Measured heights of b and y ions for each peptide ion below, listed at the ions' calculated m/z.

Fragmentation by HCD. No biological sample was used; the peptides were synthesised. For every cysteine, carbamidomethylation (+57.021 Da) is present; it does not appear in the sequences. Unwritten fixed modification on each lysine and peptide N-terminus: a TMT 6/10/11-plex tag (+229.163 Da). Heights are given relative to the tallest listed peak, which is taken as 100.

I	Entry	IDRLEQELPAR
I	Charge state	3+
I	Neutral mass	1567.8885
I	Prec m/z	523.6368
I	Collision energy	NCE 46
     ProductMz    intensity %     annotation
--------------------------------------------
       175.119            100             y1
       557.309             61           b7++
       343.209             50             y3
       458.281             41             b2
       456.293             40             y4
       492.787             29           b6++
       428.758             26           b5++
       343.254             23             b1
       713.394             18             y6
       307.695             16           b3++
       585.336             15             y5
       842.437             14             y7
       955.521             14             y8
       556.315             11           y9++
       246.156              9             y2
       613.851              9           b8++
      1113.610              7             b7
       856.509              5             b5
       172.108              3           y3++
       364.237              3           b4++
       662.377              3           b9++
       697.896              3          b10++
       984.568              3             b6

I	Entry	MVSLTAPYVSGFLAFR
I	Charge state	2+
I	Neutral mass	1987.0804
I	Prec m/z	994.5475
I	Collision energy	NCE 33
     ProductMz    intensity %     annotation
--------------------------------------------
       361.211            100             b1
       460.279             70             b2
       547.311             58             b3
       832.480             55             b6
       761.443             51             b5
      1156.615             48            y10
       660.395             43             b4
       175.119             29             y1
      1328.700             21            y12
      1227.652             19            y11
      1528.816             17            y14
       797.430             10             y7
      1627.884              8            y15
       393.224              6             y3
      1092.596              6             b8
      1441.784              6            y13
       322.187              5             y2
       506.309              5             y4
       710.398              5             y6
       896.499              5             y8
      1191.665              4             b9
       653.377              2             y5
       929.533              2             b7
      1059.562              2             y9
      1278.697              2            b10
      1335.718              2            b11

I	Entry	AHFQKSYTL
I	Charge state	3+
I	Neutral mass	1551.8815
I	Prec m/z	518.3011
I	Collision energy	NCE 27
     ProductMz    intensity %     annotation
--------------------------------------------
       438.266            100             b2
       535.829             75           b5++
       233.150             65             y2
       660.877             62           b7++
       357.200             40           b4++
       579.345             33           b6++
       840.503             21             y5
       132.102             17             y1
       219.637             17           b2++
       293.171             17           b3++
       558.319             15           y7++
       711.401             15           b8++
       585.335             10             b3